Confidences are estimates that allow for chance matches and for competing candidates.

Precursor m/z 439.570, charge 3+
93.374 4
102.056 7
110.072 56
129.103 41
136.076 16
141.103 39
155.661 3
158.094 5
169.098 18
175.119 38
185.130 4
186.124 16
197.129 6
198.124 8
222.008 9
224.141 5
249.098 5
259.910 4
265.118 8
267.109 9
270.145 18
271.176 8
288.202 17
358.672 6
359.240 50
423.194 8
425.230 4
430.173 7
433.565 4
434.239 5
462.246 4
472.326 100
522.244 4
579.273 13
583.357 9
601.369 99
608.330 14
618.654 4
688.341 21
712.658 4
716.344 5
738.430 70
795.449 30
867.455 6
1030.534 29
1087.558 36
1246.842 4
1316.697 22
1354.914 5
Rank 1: TK[Carbamidomethyl]YEHELALR
Confidence in the match: possible
Other candidates: [Carbamidomethyl]-TKYEHELALR - unlikely
The doubt is over which residue is modified.
Observed mass: 1315.688 Da
Ions assigned under the best match: 102.056 = imm(E); 110.072 = imm(H); 136.076 = imm(Y); 158.094 = y1-NH3; 175.119 = y1; 185.130 = int(LA); 249.098 = int(EH-H2O); 267.109 = int(EH); 270.145 = b2-NH3; 271.176 = y2-NH3; 288.202 = y2; 358.672 = b5++; 359.240 = y3; 423.194 = b6++; 425.230 = y7-H2O++; 430.173 = int(YEH); 433.565 = precursor-H2O+++; 434.239 = y7++; 472.326 = y4; 579.273 = b4; 583.357 = y5-H2O; 601.369 = y5; 608.330 = y9++; 688.341 = a5; 716.344 = b5; 738.430 = y6; 1030.534 = y8; 1316.697 = precursor

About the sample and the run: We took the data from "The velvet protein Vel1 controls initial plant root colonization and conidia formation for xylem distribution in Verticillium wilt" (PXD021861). In terms of species, the sample is from Verticillium dahliae JR2. Conditions of this sample: strain: JR2; material: mycelium; medium: potato dextrose medium; time: 72 h growth; extract: GFP-Trap affinity pull-down. Proteolytic enzyme: trypsin. MS used: Q Exactive HF. Processing: isotope clusters collapsed and converted to charge 1; other peaks left as measured.